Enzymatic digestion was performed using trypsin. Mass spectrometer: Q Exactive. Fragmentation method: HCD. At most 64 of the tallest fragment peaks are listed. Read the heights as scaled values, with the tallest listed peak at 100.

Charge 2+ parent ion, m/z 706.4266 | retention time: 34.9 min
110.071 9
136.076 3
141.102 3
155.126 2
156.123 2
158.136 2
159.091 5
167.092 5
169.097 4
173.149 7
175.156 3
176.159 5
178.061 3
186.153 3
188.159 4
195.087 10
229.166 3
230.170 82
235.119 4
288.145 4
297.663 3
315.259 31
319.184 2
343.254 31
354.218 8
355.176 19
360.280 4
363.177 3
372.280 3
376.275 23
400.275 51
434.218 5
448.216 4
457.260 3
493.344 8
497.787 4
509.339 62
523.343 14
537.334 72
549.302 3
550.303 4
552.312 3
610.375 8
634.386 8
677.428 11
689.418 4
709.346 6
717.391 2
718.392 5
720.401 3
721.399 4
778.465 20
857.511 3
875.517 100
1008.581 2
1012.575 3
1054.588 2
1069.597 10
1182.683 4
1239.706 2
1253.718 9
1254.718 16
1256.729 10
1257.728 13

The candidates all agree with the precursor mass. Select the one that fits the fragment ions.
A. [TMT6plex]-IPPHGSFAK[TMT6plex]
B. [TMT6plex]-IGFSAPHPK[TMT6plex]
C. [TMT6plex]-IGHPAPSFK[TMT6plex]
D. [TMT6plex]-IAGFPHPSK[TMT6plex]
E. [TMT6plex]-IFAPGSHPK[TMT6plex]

C, sequence [TMT6plex]-IGHPAPSFK[TMT6plex].

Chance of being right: 99%
Peak labels: imm(H) at 110.071 | internal PA-28 at 141.102 | internal GH-28 at 167.092 | internal PA at 169.097 | internal GH at 195.087 | tag ion at 230.170 | internal HP at 235.119 | a_1 at 315.259 | b_1 at 343.254 | y_4^2 at 354.218 | internal GHPA at 363.177 | a_2 at 372.280 | y_1 at 376.275 | b_2 at 400.275 | y_7-18^2 at 497.787 | a_3 at 509.339 | y_2 at 523.343 | b_3 at 537.334 | y_3 at 610.375 | b_4 at 634.386 | y_4-18 at 689.418 | y_5 at 778.465 | y_6-18 at 857.511 | y_6 at 875.517 | y_7 at 1012.575 | y_8 at 1069.597